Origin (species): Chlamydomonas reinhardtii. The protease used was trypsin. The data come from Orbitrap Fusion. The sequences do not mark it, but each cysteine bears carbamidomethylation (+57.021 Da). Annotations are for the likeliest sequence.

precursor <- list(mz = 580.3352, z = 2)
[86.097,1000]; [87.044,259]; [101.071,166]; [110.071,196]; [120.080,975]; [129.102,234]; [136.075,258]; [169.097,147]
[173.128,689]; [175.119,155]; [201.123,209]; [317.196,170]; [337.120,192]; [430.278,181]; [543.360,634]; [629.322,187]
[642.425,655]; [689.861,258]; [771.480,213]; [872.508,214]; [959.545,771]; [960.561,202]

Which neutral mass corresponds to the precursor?
Neutral mass: 1158.656 Da; formula: (m/z − 1.00728) × 2.

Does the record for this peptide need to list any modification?
No, none to report.

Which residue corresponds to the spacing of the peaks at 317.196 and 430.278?
Between the peaks lies a gap of 113.082, matching leucine or isoleucine (L/I), for which the residue mass is 113.084.

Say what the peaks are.
175.119 y1 | 317.196 y3 | 430.278 y4 | 543.360 y5 | 642.425 y6 | 771.480 y7 | 872.508 y8 | 959.545 y9 | 201.123 b2 | 173.128 a2 | 86.097 immonium L/I

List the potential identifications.
#1 VTSTEVLLAAR [0.99]

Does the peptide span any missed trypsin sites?
Missed sites: 0.

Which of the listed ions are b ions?
b2.

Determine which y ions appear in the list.
y1, y3, y4, y5, y6, y7, y8 and y9.